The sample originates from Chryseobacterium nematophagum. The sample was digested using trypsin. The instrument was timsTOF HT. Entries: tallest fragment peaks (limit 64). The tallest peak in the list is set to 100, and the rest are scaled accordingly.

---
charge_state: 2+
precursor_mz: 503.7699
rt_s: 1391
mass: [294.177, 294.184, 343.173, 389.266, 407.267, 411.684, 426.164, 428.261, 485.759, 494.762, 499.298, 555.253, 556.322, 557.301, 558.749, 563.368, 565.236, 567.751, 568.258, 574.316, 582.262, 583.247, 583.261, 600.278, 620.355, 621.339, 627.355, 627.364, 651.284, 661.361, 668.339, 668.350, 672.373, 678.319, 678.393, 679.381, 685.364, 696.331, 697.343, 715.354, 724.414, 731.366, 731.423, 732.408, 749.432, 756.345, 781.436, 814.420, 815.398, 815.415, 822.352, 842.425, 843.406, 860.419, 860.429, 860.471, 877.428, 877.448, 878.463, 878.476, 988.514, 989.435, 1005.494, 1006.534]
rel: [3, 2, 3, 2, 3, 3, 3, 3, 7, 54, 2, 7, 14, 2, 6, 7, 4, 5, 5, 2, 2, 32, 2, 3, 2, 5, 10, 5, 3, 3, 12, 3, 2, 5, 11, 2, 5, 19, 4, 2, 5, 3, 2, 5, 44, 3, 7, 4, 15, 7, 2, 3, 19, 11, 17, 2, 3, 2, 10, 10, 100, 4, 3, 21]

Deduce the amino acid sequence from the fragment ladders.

The neutral mass calculated from the precursor m/z 503.7699 and charge 2+ is 1005.525 Da.

Reading the y ions from the C-terminus, with water plus a proton (19.018) as the start:
y2 294.184: +275.166 = possibly F + K (order not shown)
y3 407.267: +113.083 = L/I
y4 563.368: +156.101 = R
y5 678.393: +115.025 = D
y6 749.432: +71.039 = A
y7 878.476: +129.044 = E
Final y -> MH+: 128.06 = Q

b ladder from the N-terminus, baseline proton = 1.007:
b? 600.278: +599.271 = an open gap
b? 860.429: +260.151 = possibly F + L/I (order not shown)
From: last b ion; to: whole peptide (MH+ - H2O); difference: 128.09 = K

Between the cleavages of b 860.429 and y 294.184, by the precursor mass: 147.07 = F

Peptide match QEADRLFK; calc. mass 1005.524 Da. The masses do not tell L from I, so that choice is not read from the ladders.

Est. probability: 0.99
Labelled peaks:
494.762 → p-H2O^2
749.432 → y6
583.247 → b5-NH3
1006.534 → p
696.331 → b6-NH3
843.406 → b7-NH3
860.429 → b7
678.393 → y5
878.476 → y7
563.368 → y4
732.408 → y6-NH3
407.267 → y3
426.164 → b4-H2O
600.278 → b5
842.425 → b7-H2O
343.173 → int. ADR
860.471 → y7-H2O
731.423 → y6-H2O
294.184 → y2
582.262 → b5-H2O